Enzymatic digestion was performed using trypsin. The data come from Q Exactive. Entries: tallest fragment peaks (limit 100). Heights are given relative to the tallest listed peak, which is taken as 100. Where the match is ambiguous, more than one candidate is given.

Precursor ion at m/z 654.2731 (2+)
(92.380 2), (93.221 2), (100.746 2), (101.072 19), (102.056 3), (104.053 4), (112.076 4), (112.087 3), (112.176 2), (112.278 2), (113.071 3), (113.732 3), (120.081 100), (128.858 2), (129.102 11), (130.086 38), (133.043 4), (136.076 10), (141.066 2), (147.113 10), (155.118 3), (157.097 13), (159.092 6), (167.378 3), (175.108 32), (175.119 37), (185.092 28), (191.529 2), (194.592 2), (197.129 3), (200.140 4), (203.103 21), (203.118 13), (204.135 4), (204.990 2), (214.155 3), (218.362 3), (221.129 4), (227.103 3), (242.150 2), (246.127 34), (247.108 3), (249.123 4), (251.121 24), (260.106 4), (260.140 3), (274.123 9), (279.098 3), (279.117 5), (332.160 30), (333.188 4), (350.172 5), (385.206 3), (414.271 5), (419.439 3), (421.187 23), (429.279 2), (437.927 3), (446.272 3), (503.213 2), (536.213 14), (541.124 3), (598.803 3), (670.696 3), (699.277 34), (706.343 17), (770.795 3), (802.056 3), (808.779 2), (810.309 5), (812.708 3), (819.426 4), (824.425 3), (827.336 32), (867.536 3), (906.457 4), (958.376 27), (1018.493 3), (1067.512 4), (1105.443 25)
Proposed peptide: TTFMQYDMDR
P(correct): 0.99
Theoretical neutral mass: 1306.5322 Da; Error: -0.4 ppm; Share of listed intensity explained: 63%; Backbone bonds with an ion: 7 of 9; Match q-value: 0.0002; Neutral mass: 1306.532 Da; Residues whose order the peaks leave open: M8-D9
Fragment ions:
- 175.119: y1
- 421.187: y3
- 536.213: y4
- 699.277: y5
- 827.336: y6
- 958.376: y7
- 1105.443: y8
- 203.103: b2
- 350.172: b3
- 810.309: y6-17
- 185.092: b2-18
- 332.160: b3-18
- 175.108: a2
- 221.129: internal TF-28
- 249.123: internal TF
- 251.121: internal FM-28
- 260.106: internal MQ
- 279.098: internal YD
- 279.117: internal FM
- 101.072: immonium Q
- 104.053: immonium M
- 112.087: immonium R-17
- 120.081: immonium F
- 136.076: immonium Y